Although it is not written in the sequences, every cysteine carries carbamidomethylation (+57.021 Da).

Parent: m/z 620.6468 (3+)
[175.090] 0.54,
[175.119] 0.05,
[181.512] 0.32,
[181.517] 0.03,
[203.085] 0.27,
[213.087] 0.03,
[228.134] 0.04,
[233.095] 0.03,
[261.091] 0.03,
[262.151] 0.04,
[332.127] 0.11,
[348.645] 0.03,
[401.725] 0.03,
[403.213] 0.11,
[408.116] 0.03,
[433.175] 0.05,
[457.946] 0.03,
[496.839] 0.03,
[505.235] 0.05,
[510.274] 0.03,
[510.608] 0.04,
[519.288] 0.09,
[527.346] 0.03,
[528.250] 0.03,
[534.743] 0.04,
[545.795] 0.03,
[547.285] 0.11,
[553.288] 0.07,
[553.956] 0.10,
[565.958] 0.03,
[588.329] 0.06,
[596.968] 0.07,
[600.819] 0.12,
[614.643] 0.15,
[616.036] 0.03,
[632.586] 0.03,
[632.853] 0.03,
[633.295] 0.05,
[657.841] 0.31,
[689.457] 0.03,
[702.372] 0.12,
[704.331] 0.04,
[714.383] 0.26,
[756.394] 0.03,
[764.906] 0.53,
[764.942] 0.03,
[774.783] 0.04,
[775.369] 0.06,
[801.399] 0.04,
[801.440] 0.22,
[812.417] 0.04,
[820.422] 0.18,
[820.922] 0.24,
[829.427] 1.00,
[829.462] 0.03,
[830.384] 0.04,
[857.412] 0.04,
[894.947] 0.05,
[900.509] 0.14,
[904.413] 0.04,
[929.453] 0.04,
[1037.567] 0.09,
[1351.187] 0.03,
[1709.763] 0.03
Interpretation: AMETLNYHVVNGKPMR (prob. 0.99)
Molecular formula: C80H130N24O23S2
Calculated mass: 1858.9182 Da
Mass error: +0.2 ppm
Stretches of unproven order: G12-K13, P14-M15
Peak labels: a2 (175.090), y1 (175.119), b2 (203.085), int. LN (228.134), int. ME-CO (233.095), int. ME (261.091), b3 (332.127), y3 (403.213), b4 (433.175), y13^3+ (510.274), y13^3+ isotope (510.608), y9^2+ (519.288), b5-H2O (528.250), y14^3+ (553.288), y5 (588.329), y15^3+ (596.968), y10^2+ (600.819), prec-H2O^3+ (614.643), y11^2+ (657.841), y6 (702.372), y12^2+ (714.383), y13-NH3^2+ (756.394), y13^2+ (764.906), y7 (801.440), y14-H2O^2+ (820.422), y14-NH3^2+ (820.922), y14^2+ (829.427), y15^2+ (894.947), y8 (900.509), y9 (1037.567)

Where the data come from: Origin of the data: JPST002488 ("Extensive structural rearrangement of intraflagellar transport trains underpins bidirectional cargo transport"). The sample material stems from Chlamydomonas reinhardtii. Protease: trypsin. Instrument: Orbitrap Eclipse.